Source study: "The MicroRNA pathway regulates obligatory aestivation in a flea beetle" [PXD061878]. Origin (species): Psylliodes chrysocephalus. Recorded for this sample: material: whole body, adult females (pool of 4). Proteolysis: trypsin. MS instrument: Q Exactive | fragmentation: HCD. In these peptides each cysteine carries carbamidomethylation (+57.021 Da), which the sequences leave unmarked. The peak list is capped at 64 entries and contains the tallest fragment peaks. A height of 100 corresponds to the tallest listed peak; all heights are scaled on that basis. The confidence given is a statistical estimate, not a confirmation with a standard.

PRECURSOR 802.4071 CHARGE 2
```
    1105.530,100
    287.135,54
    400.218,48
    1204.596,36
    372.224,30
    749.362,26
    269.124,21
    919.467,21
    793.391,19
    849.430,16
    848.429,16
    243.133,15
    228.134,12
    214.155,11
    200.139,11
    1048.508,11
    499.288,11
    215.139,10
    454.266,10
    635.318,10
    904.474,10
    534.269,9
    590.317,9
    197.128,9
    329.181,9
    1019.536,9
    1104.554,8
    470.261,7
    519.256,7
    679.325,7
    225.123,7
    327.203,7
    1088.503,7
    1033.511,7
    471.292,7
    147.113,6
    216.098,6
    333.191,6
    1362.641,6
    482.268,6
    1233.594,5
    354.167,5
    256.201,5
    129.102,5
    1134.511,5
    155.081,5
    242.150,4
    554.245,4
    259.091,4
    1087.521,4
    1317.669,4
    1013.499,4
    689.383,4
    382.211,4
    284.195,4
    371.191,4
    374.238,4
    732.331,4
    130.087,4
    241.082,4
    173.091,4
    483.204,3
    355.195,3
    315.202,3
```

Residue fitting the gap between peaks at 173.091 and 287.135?
Delta = 114.044; match: asparagine (N) (residue mass 114.043).

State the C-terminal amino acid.
That is lysine (K).

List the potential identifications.
ATNLVGEAVNTCNIK (confidence 99%)

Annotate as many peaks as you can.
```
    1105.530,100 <y10>
    287.135,54 <b3>
    400.218,48 <b4>
    1204.596,36 <y11>
    372.224,30 <a4>
    749.362,26 <y6>
    269.124,21 <b3-H2O>
    919.467,21 <y8>
    793.391,19 <?>
    849.430,16 <y7 iso1>
    848.429,16 <y7>
    243.133,15 <?>
    228.134,12 <internal-NL>
    214.155,11 <?>
    200.139,11 <internal-NL-CO>
    1048.508,11 <y9>
    499.288,11 <b5>
    215.139,10 <?>
    454.266,10 <?>
    635.318,10 <y5>
    904.474,10 <?>
    534.269,9 <y4>
    590.317,9 <?>
    197.128,9 <?>
    329.181,9 <internal-TNL>
    1019.536,9 <?>
    1104.554,8 <?>
    470.261,7 <?>
    519.256,7 <?>
    679.325,7 <?>
    225.123,7 <?>
    327.203,7 <internal-NLV>
    1088.503,7 <y10-NH3>
    1033.511,7 <?>
    471.292,7 <a5>
    147.113,6 <y1>
    216.098,6 <internal-TN>
    333.191,6 <?>
    1362.641,6 <?>
    482.268,6 <?>
    1233.594,5 <?>
    354.167,5 <?>
    256.201,5 <?>
    129.102,5 <y1-H2O>
    1134.511,5 <?>
    155.081,5 <b2-H2O>
    242.150,4 <?>
    554.245,4 <?>
    259.091,4 <?>
    1087.521,4 <y10-H2O>
    1317.669,4 <y12>
    1013.499,4 <?>
    689.383,4 <?>
    382.211,4 <b4-H2O>
    284.195,4 <?>
    371.191,4 <?>
    374.238,4 <y3>
    732.331,4 <y6-NH3>
    130.087,4 <y1-NH3>
    241.082,4 <?>
    173.091,4 <b2>
    483.204,3 <?>
    355.195,3 <?>
    315.202,3 <?>
```

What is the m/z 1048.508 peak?
m/z 1048.508 = y9; the last 9 residues (EAVNTCNIK), charge 1+.

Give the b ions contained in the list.
b2, b3, b4 and b5.

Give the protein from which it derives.
Titin (PSYICH_LOCUS13344, A0A9P0D1M7), residues 2147 to 2161.

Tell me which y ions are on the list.
y1, y3, y4, y5, y6, y7, y8, y9, y10, y11 and y12.